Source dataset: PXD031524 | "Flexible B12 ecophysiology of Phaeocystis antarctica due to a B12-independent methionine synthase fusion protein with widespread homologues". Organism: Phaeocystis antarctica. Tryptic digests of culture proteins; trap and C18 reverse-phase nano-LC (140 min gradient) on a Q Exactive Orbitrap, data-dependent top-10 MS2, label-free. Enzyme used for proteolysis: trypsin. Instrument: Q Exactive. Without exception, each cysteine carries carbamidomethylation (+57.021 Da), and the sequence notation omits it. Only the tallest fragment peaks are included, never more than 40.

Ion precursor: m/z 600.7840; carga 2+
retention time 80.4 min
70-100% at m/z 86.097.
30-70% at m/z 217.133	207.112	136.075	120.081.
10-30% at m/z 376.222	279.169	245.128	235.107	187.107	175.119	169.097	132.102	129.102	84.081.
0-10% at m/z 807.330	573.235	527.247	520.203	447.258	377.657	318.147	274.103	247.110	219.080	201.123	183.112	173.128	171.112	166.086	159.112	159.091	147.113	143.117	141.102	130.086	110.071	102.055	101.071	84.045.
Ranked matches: {"AYSGEVM(+15.99)APFL": "very strong, 99%"}
Modified residues: oxidation on M7 | Chemical formula: C55H81N11O17S | Calculated mass: 1199.5533 Da | Precursor error: +0.2 ppm | Explained intensity: 77% | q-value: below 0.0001 | Protein match: Chloroplast light harvesting protein (PANT1444_LOCUS8751, A0A7S0EKQ4) | Protein positions: 270-280 | Order not shown by the fragments: A1-Y2, S3-M7
Ions assigned: [(132.102, "y1 +L"), (279.169, "y2 +F"), (376.222, "y3 +P"), (447.258, "y4 +A"), (235.107, "b2 +AY"), (807.330, "b8-H2O"), (207.112, "a2"), (141.102, "AP-CO internal"), (169.097, "AP internal"), (217.133, "PF-CO internal"), (219.080, "M(+15.99)A internal"), (245.128, "PF internal"), (247.110, "VM(+15.99) internal"), (274.103, "SGE internal"), (318.147, "VM(+15.99)A internal"), (84.045, "E-H2O immonium"), (86.097, "L/I immonium"), (102.055, "E immonium"), (120.081, "F immonium"), (136.075, "Y immonium")]